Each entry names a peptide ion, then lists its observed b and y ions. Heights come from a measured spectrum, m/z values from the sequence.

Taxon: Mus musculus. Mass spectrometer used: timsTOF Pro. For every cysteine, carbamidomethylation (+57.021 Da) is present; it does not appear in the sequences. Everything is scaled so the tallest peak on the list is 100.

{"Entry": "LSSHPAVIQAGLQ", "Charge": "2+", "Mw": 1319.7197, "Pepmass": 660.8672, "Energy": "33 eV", "mz_array": [317.182,388.219,425.214,516.278,522.267,593.304,629.362,692.373,799.467,805.457,896.520,933.515,1004.552,1033.579,1061.574], "intensity_array": [21,27,31,41,20,33,33,100,9,78,14,31,18,19,19], "label": ["y3","y4","b4","y5","b5","b6","y6","b7","y8","b8","y9","b9","b10","y10","b11"]}

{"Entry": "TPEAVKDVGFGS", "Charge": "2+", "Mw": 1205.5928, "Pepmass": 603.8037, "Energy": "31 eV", "mz_array": [328.150,399.187,709.352,741.378,808.420,840.446,879.457,897.468,1008.500,1101.557], "intensity_array": [76,49,44,46,37,59,100,25,38,19], "label": ["b3","b4","y7","b7","y8","b8","y9","b9","y10","b11"]}

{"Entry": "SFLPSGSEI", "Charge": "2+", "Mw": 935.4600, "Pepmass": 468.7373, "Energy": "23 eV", "mz_array": [348.192,445.245,492.230,589.283,589.298,676.330,702.367,805.373,849.435], "intensity_array": [58,33,28,100,51,58,87,65,23], "label": ["b3","b4","y5","y6","b6","b7","y7","b8","y8"]}

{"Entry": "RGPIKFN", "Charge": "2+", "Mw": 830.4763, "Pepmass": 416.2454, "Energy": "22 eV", "mz_array": [408.224,424.267,552.362,675.382,699.430], "intensity_array": [35,100,98,22,52], "label": ["y3","b4","b5","y6","b6"]}

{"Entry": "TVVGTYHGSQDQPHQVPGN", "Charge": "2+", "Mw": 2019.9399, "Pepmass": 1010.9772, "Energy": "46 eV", "mz_array": [458.261,514.262,621.324,651.321,748.374,815.405,876.432,991.459,1030.495], "intensity_array": [100,30,72,65,31,39,40,9,50], "label": ["b5","y5","b6","y6","y7","b8","y8","y9","b10"]}

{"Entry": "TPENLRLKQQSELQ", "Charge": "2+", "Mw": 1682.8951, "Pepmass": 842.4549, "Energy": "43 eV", "mz_array": [442.193,476.235,555.277,604.294,711.378,732.352,824.462,860.447,973.531,1080.616], "intensity_array": [49,67,73,53,59,30,53,100,11,28], "label": ["b4","y4","b5","y5","b6","y6","b7","y7","y8","b9"]}